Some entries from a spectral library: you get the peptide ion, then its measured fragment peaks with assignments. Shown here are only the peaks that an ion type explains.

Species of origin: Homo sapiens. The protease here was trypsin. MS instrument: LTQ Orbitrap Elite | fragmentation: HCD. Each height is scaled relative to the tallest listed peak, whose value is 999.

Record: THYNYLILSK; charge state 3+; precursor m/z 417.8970
129.102 = 458 y_1-H2O
130.086 = 234 y_1-NH3
136.076 = 999 imm(Y)
147.113 = 370 y_1
216.134 = 134 y_2-H2O
217.118 = 258 y_2-NH3
234.144 = 768 y_2
239.113 = 453 b_2
347.230 = 381 y_3
402.176 = 227 b_3
460.315 = 390 y_4
516.219 = 471 b_4
651.287 = 196 a_5
679.284 = 361 b_5
Estimated probability: 0.99